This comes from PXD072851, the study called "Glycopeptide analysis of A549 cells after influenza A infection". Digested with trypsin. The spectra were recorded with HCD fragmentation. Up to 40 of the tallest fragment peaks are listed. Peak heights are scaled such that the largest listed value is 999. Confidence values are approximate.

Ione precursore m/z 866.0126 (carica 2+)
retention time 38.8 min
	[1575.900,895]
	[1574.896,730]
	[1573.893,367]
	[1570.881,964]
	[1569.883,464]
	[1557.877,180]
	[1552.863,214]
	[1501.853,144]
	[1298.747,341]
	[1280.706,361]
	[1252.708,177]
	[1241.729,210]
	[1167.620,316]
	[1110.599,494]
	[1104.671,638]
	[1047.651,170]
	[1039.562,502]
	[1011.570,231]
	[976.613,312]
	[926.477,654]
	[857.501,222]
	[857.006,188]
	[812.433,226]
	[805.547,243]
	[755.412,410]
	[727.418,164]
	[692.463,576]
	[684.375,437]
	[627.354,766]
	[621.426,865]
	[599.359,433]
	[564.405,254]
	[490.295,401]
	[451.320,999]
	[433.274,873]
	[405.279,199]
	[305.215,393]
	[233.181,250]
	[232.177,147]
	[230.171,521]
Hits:
1. (+304.21)-QGHGAGNLAGLK(+304.21) | almost certain, 99%
Share of listed intensity explained: 71% | Measured neutral mass: 1730.011 Da | Residues whose order the peaks leave open: none
Annotation: {"451.320": "y1", "564.405": "y2", "621.426": "y3", "692.463": "y4", "805.547": "y5", "976.613": "y7", "1047.651": "y8", "1104.671": "y9", "1241.729": "y10", "1298.747": "y11", "433.274": "b1", "490.295": "b2", "627.354": "b3", "684.375": "b4", "755.412": "b5", "812.433": "b6", "926.477": "b7", "1039.562": "b8", "1110.599": "b9", "1167.620": "b10", "1280.706": "b11", "405.279": "a1", "599.359": "a3", "727.418": "a5", "1011.570": "a8", "1252.708": "a11", "857.006": "precursor-18^2", "857.501": "precursor-17^2", "305.215": "cleaved tag"}